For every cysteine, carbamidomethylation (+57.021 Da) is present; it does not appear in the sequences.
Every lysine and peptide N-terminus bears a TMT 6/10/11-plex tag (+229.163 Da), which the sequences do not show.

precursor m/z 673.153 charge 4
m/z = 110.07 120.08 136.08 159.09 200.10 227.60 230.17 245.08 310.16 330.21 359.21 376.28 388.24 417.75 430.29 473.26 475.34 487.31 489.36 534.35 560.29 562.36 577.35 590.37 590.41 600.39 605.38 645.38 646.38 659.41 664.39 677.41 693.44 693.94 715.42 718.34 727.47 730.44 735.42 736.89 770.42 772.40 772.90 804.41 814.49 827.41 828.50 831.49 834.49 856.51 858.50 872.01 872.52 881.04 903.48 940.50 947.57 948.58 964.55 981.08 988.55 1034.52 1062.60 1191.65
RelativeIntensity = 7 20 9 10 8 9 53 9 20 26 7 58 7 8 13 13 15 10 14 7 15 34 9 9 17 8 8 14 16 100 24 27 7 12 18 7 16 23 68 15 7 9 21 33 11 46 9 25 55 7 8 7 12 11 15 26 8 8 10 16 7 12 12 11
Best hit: SIFSAVLDELKVAQAPWK (99%)
Mods: only the fixed ones
Calculated monoisotopic mass: 2688.5823 Da
Intensity explained: 58%
Bond coverage: 16 of 17
Protein: Carbamoyl-phosphate synthase [ammonia], mitochondrial (Cps1, Q8C196)
Taxon: Mus musculus
Fragment assignments:
y3 659.41
b5 735.42
y1 376.28
b6 834.49
intact tag 230.17
y2 562.36
y3++ 330.21
b11++ 831.49
b4 664.39
y4 730.44
imm. F 120.08
internal-DELK 715.42
b4-H2O 646.38
b2 430.29
b8 1062.60
b12-NH3++ 872.52
y10++ 814.49
b9 1191.65
b12++ 881.04
imm. W 159.09
b3 577.35
internal-DE 245.08
internal-ELK 600.39
y5 858.50
internal-AQ 200.10
b7 isotope 948.58
b7 947.57
y11++ 872.01
y8++ 693.44
Looks chimeric with: SFFSEIISSISDVK/3 at m/z 673.05, with y2 475.34, y3 590.37, y4 677.41, b5 827.41, b6 940.50, y7 964.55

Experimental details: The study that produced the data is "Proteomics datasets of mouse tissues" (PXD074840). Taxon: Mus musculus. Conditions of this sample: strain: C57BL/6N; sex: male and female mixed in TMT set. Protease for the digest: trypsin. The measurements used Orbitrap Exploris 240 as the mass spectrometer and HCD for fragmentation.